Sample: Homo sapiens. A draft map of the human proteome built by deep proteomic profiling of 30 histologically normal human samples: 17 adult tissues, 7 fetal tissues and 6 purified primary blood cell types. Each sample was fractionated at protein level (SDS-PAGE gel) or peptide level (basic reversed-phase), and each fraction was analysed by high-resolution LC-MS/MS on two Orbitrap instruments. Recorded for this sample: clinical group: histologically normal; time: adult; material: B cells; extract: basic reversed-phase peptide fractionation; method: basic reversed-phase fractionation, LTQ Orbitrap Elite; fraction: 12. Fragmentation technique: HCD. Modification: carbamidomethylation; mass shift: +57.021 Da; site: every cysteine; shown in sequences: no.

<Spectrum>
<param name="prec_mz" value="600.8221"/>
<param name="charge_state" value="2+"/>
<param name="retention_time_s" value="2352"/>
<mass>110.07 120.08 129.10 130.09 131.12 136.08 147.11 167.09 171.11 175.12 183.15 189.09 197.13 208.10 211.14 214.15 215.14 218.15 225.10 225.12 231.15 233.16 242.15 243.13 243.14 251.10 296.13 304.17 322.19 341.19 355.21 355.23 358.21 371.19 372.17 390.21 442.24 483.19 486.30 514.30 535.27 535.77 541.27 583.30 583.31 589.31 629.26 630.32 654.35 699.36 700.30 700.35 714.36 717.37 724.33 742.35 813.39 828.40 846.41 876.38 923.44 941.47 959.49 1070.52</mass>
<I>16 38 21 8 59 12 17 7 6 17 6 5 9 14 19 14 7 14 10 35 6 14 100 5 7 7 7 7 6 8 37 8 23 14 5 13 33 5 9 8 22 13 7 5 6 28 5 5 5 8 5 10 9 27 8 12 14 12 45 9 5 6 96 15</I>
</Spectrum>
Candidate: LQLEQFSHAK, 0.99
Elemental formula: C54H85N15O16
Precursor mass error: -0.2 ppm
Matched intensity: 64%
Backbone bonds with an ion: 8 of 9
Taxon: Homo sapiens
Peak assignments:
  242.15 b2
  959.49 y8
  846.41 y7
  120.08 imm. F
  355.21 y3
  225.12 b2-NH3
  442.24 y4
  589.31 y5
  717.37 y6
  535.27 y9-H2O 2+
  129.10 y1-H2O
  147.11 y1
  110.07 imm. H
  1070.52 y9-NH3
  218.15 y2
  371.19 int QLE
  214.15 a2
  535.77 y9-NH3 2+
  828.40 y7-H2O
  700.35 y6-NH3
  225.10 int SH
  130.09 y1-NH3
  355.23 b3
  699.36 y6-H2O
  215.14 int LE-CO
  296.13 int SHA
  243.13 int LE
  372.17 int FSH